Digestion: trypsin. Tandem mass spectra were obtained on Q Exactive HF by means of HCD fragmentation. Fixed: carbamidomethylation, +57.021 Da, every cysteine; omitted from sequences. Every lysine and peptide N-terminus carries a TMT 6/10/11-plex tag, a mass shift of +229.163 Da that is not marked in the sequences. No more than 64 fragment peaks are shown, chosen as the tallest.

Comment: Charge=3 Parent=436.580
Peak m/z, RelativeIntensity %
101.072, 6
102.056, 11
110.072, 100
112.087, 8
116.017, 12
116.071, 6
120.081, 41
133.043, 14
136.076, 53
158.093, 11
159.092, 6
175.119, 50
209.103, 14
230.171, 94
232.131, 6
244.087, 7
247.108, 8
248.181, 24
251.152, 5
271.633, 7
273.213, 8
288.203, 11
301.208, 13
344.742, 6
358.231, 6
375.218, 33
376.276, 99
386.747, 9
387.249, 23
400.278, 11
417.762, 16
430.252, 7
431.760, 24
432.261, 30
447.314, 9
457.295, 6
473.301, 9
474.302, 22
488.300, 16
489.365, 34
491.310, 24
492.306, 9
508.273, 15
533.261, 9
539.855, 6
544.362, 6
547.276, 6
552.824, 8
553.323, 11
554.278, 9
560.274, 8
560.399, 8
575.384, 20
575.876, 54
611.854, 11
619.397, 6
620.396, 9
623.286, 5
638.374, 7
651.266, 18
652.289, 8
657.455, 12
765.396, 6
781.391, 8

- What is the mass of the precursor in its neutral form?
  1306.718 Da, from (m/z − 1.00728) × 3.

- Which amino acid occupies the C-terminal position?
  K (lysine).

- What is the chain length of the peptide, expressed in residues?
  Peptide length = 7 residues.

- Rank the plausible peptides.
  CTCPALK
Posterior probability: 0.95
Competing matches: nothing close

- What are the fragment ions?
  376.276 (y1) | 489.365 (y2) | 560.399 (y3) | 657.455 (y4) | 651.266 (b3) | 623.286 (a3) | 133.043 (Imm-C(cam)) | 230.171 (cleaved tag)

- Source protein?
  Chromodomain-helicase-DNA-binding protein 4 (Chd4, E9PU01), residues 493 to 499.

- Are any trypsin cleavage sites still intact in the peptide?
  Zero missed sites.